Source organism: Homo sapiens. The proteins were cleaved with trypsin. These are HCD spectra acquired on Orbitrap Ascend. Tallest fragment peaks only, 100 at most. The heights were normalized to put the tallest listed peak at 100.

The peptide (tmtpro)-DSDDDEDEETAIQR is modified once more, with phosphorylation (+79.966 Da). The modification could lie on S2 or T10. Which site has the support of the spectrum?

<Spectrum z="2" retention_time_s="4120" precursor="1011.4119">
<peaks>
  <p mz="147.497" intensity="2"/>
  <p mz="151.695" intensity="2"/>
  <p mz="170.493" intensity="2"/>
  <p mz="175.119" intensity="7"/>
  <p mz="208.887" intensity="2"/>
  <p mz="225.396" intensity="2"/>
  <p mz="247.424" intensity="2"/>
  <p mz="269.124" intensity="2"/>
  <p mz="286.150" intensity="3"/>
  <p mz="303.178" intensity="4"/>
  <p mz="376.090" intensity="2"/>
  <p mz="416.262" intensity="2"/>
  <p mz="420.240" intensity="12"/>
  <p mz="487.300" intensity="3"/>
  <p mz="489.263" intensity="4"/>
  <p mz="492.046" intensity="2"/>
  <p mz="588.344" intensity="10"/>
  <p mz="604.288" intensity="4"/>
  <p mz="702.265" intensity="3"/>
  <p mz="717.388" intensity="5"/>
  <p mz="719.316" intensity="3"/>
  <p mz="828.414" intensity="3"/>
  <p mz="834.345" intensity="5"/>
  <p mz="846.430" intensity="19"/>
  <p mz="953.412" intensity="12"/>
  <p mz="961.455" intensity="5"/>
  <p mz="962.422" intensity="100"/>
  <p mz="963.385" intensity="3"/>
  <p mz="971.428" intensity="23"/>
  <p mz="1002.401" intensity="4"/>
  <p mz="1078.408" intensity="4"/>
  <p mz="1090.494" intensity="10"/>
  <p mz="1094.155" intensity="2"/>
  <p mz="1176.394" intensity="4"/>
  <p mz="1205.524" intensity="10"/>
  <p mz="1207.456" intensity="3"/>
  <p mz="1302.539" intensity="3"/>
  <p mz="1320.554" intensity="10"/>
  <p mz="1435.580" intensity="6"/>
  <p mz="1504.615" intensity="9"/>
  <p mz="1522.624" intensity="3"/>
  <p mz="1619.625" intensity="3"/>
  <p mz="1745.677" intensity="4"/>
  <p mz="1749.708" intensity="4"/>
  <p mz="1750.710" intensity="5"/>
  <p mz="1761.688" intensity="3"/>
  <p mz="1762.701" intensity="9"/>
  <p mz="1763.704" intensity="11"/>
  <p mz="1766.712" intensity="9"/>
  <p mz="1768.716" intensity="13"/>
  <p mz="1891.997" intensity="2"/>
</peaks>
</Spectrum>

y7 at 846.430, y9 at 1090.494 and y10 at 1205.524: consistent with S2, not with T10. The modification is placed on S2, which gives (tmtpro)-DS(ph)DDDEDEETAIQR.

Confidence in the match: 0.99
Assigned peaks:
y1: 175.119
y2: 303.178
y3: 416.262
y4: 487.300
y5: 588.344
y6: 717.388
y7: 846.430
y8: 961.455
y9: 1090.494
y10: 1205.524
y11: 1320.554
y12: 1435.580
b1: 420.240
b3: 702.265
b7: 1176.394
y2-NH3: 286.150
y7-H2O: 828.414
y11-H2O: 1302.539
y13-H3PO4: 1504.615
b2-H3PO4: 489.263
b3-H3PO4: 604.288
b4-H3PO4: 719.316
b5-H3PO4: 834.345
b6-H3PO4: 963.385
b7-H3PO4: 1078.408
b8-H3PO4: 1207.456
b13-H3PO4: 1749.708
precursor-H3PO4 2+: 962.422
precursor-H2O 2+: 1002.401
b13-H3PO4 isotope: 1750.710